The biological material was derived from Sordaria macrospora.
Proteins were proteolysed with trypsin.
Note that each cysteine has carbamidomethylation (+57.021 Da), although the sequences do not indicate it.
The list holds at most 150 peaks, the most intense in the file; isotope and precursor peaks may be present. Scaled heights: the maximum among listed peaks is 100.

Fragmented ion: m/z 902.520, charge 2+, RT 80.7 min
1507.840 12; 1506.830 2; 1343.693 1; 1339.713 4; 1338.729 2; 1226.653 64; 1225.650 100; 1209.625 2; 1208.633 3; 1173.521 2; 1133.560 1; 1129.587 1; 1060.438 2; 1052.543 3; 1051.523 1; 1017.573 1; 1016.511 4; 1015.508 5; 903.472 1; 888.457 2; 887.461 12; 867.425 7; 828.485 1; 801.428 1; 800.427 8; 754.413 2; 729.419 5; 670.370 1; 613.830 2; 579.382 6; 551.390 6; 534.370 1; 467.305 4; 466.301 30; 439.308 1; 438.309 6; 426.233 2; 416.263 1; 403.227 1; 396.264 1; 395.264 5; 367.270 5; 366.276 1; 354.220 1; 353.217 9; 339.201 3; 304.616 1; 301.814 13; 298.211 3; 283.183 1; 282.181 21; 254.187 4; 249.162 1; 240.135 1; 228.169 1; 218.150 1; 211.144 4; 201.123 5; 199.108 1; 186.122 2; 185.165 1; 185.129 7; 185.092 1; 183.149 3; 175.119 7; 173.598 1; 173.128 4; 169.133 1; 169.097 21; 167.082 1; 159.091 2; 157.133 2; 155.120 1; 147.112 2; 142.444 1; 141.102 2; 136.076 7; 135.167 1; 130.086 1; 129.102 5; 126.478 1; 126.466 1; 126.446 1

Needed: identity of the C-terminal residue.
The residue is arginine (R).

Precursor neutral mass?
A neutral mass of 1803.025 Da follows from (m/z − 1.00728) × 2.

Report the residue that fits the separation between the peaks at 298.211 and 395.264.
It works out to 97.053, which fits proline (P) (residue mass 97.053).

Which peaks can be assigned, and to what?
1225.650 y11, 1226.653 y11+i, 466.301 b5, 282.181 internal ALP, 169.097 internal PA, 887.461 y8, 353.217 internal ALPA, 800.427 y7, 175.119 y1, 185.129 b2, 551.390 a6, 438.309 a5, 579.382 b6, 1015.508 y9, 395.264 b4, 367.270 a4, 467.305 b5+i, 211.144 internal LP, 1016.511 y9+i, 1208.633 y11-NH3, 183.149 internal LP-CO, 298.211 b3, 339.201 internal PLQ, 1338.729 y12, 141.102 internal PA-CO, 1506.830 y14, 426.233 internal PLQS, 157.133 a2, 888.457 y8+i, 167.082 internal SP-H2O, 283.183 internal ALP+i, 801.428 y7+i, 403.227 y3, 185.092 internal SP, 354.220 internal ALPA+i, 439.308 a5+i, 396.264 b4+i

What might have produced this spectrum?
LALPAIPLQSPSNVIDR 99%

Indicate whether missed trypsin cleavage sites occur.
None present.

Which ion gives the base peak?
At m/z 1225.650: y11, corresponding to the last 11 residues (PLQSPSNVIDR), charge 1+.

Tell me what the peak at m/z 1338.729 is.
You are looking at y12 at m/z 1338.729, which corresponds to the last 12 residues (IPLQSPSNVIDR), charge 1+.